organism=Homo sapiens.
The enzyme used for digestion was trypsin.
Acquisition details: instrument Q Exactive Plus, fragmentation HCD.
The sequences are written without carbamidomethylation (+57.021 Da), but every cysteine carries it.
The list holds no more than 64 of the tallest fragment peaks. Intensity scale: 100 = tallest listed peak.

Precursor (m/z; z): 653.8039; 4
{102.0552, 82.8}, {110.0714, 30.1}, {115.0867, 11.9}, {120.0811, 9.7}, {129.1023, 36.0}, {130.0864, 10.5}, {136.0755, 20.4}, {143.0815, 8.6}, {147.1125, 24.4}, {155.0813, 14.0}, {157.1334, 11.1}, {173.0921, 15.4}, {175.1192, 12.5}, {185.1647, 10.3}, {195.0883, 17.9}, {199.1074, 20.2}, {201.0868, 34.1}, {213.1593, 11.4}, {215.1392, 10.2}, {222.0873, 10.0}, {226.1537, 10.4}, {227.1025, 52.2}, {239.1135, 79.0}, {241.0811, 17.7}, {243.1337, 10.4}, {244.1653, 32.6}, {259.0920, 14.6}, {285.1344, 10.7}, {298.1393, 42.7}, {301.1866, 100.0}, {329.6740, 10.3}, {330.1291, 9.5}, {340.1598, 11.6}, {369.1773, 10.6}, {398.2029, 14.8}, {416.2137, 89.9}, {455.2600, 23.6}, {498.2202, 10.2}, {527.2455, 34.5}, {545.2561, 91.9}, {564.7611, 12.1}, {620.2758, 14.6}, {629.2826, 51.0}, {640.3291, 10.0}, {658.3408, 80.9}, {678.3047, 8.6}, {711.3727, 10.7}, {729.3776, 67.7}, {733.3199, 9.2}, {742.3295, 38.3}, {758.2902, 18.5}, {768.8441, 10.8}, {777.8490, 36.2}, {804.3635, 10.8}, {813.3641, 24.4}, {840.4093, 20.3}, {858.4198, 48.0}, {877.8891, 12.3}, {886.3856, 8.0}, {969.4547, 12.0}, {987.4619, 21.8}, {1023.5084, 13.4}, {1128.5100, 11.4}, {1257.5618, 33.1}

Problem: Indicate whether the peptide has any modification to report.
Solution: Yes, modified as follows: deamidation on N21.

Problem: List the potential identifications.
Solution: THTDSSEKELEPEAAEEALEN(deam)GPK - 99%

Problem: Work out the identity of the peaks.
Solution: 102.0552 = imm E; 110.0714 = imm H; 115.0867 = int(AA-CO); 129.1023 = y1-H2O; 130.0864 = y1-NH3; 143.0815 = int(AA); 147.1125 = y1; 155.0813 = int(GP); 173.0921 = int(EA-CO); 199.1074 = int(EP-CO); 201.0868 = int(EA); 215.1392 = int(EL-CO); 226.1537 = y2-H2O; 227.1025 = int(EP); 239.1135 = b2; 241.0811 = int(EE-H2O); 243.1337 = int(EL); 244.1653 = y2; 259.0920 = int(EE); 298.1393 = int(PEA); 301.1866 = y3; 329.6740 = y6^2; 330.1291 = int(AEE); 340.1598 = b3; 369.1773 = int(PEAA); 398.2029 = y4-H2O; 416.2137 = y4; 498.2202 = int(PEAAE); 527.2455 = y5-H2O; 545.2561 = y5; 564.7611 = b10^2; 620.2758 = b11-H2O^2; 629.2826 = b11^2; 640.3291 = y6-H2O; 658.3408 = y6; 711.3727 = y7-H2O; 729.3776 = y7; 733.3199 = b13-H2O^2; 742.3295 = b13^2; 758.2902 = b7; 768.8441 = b14-H2O^2; 777.8490 = b14^2; 804.3635 = b15-H2O^2; 813.3641 = b15^2; 840.4093 = y8-H2O; 858.4198 = y8; 877.8891 = b16^2; 886.3856 = b8; 969.4547 = y9-H2O; 987.4619 = y9; 1128.5100 = b10; 1257.5618 = b11

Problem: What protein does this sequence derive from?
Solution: Golgi resident protein GCP60 (ACBD3, Q9H3P7), residues 340 to 363.

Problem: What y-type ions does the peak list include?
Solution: y1, y2, y3, y4, y5, y6, y7, y8 and y9.

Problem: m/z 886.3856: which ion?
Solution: The ion b8 accounts for m/z 886.3856: the first 8 residues (THTDSSEK), charge 1+.

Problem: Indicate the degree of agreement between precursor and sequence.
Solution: We calculate m/z 653.8016, so the error is +3.5 ppm.